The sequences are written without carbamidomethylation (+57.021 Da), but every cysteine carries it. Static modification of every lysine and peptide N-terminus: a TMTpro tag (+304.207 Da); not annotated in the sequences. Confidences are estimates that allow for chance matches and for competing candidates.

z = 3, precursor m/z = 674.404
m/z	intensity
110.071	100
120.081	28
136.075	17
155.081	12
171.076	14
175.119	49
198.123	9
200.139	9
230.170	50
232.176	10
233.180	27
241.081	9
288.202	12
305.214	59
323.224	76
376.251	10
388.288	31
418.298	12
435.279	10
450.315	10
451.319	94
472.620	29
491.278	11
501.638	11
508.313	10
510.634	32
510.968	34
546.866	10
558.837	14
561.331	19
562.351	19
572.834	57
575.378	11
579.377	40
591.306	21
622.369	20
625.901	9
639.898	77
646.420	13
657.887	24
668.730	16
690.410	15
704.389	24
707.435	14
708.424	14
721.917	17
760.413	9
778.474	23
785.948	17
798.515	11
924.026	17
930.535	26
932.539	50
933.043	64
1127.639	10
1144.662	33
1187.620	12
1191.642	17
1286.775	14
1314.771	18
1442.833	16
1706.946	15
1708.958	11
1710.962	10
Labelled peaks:
305.214  whole tag
418.298  b1
435.279  b5-NH3(2+)
451.319  y1
508.313  b6(2+)
562.351  y2-NH3
572.834  b7(2+)
579.377  y2
622.369  b8(2+)
657.887  b9(2+)
668.730  precursor-NH3(3+)
690.410  y3-NH3
707.435  y3
721.917  b10(2+)
778.474  y4
785.948  b11(2+)
798.515  b4-NH3
1127.639  b7-NH3
1144.662  b7
1286.775  a9
1314.771  b9
1442.833  b10
Plausible peptides:
1. LRLQAEEVAQQK | 99%
Theoretical neutral mass: 2020.1926 Da
Share of listed intensity explained: 35%
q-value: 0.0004
Order taken from the database: R2-E6

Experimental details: Taxon: Homo sapiens. Protease used: trypsin. Spectra were acquired by HCD fragmentation; the instrument was Orbitrap Exploris 480.